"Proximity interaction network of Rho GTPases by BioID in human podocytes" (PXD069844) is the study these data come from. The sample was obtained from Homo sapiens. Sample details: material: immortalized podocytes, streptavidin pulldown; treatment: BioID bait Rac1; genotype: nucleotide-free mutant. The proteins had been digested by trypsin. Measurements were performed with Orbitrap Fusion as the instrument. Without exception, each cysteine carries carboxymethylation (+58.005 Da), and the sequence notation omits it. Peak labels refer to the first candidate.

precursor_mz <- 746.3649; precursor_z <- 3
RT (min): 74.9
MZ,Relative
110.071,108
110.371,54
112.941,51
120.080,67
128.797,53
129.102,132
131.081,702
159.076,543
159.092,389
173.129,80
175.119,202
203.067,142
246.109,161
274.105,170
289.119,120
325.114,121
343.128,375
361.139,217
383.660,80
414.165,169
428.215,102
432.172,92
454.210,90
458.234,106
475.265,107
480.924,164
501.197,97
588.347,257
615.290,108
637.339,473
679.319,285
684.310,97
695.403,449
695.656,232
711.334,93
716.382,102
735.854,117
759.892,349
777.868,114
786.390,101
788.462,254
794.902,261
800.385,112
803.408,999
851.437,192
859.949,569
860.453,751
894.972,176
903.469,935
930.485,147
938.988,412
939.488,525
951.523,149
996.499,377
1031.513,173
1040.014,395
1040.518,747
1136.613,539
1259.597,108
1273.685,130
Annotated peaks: {"y15^2": 803.408, "y17^2": 903.469, "y16^2 13C": 860.453, "y20^2 13C": 1040.518, "a2": 131.081, "y16^2": 859.949, "b2": 159.076, "y10": 1136.613, "y18^2 13C": 939.488, "y11^2": 637.339, "y18^2": 938.988, "y20^2": 1040.014, "y19^2": 996.499, "b4-18": 343.128, "y14^2": 759.892, "y15-17^2": 794.902, "y5": 588.347, "y7": 788.462, "b4": 361.139, "y1": 175.119, "y16-17^2": 851.437, "y20-17^2": 1031.513, "internal ASD": 274.105, "b5-18": 414.165, "b3": 246.109, "y8": 951.523, "y18-17^2": 930.485, "internal SD": 203.067, "y11": 1273.685, "immonium H": 110.071, "y4": 475.265, "y4-17": 458.234, "y13^2": 716.382, "b6-18": 501.197, "b5": 432.172}
Sequence: SASDASISSGTHGQYSILQTAR
Assignment confidence: 99%
Modified residues: none
Calculated monoisotopic mass: 2236.0720 Da
Precursor mass error: +0.4 ppm
Explained intensity: 77%
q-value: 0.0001
From protein: Synaptojanin-2 (SYNJ2, O15056)
Species: Homo sapiens
Precursor neutral mass: 2236.073 Da
Order not fixed by the main ion series: S1-A2, G10-T11, G13-Q14, S16-I17, Q19-A21